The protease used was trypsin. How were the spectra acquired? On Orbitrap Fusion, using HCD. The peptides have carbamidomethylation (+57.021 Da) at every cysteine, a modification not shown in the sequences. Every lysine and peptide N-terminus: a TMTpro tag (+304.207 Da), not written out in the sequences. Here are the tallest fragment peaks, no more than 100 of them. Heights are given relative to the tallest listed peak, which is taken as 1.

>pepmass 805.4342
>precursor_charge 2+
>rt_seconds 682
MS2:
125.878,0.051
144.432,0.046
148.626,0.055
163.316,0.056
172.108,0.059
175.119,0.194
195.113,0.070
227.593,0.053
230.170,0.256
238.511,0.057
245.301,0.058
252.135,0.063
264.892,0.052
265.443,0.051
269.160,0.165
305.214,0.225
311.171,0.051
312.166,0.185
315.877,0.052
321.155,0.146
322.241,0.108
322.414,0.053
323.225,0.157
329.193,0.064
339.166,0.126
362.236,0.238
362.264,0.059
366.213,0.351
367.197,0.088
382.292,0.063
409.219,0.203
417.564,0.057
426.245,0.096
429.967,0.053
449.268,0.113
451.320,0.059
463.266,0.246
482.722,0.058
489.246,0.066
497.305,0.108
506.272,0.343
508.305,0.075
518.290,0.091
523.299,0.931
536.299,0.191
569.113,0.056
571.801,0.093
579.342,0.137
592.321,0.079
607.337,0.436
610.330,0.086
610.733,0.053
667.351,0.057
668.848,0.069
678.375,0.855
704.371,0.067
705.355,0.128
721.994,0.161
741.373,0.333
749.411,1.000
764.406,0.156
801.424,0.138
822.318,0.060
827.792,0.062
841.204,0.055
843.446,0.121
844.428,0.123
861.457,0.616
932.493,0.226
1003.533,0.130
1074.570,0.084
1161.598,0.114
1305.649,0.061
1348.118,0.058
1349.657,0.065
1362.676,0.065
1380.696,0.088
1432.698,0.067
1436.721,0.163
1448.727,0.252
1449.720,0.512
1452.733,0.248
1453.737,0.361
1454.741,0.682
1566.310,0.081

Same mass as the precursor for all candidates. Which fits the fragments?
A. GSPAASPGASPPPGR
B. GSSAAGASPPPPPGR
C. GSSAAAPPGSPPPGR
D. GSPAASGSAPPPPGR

Option C.

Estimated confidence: 99%
Fragment annotation: 175.119 (y1+); 195.113 (int(PP)); 252.135 (int(PPG)); 305.214 (cleaved tag); 311.171 (int(AAAP)); 312.166 (y3-NH3+); 329.193 (y3+); 339.166 (int(PPGS)); 362.236 (b1+); 409.219 (y4-NH3+); 426.245 (y4+); 449.268 (b2+); 506.272 (y5-NH3+); 508.305 (a3+); 518.290 (b3-H2O+); 523.299 (y5+); 536.299 (b3+); 579.342 (a4+); 592.321 (y6-H2O+); 607.337 (b4+); 610.330 (y6+); 667.351 (y7+); 678.375 (b5+); 749.411 (b6+); 764.406 (y8+); 843.446 (y9-H2O+); 844.428 (y9-NH3+); 861.457 (y9+); 932.493 (y10+); 1003.533 (y11+); 1074.570 (y12+); 1161.598 (y13+)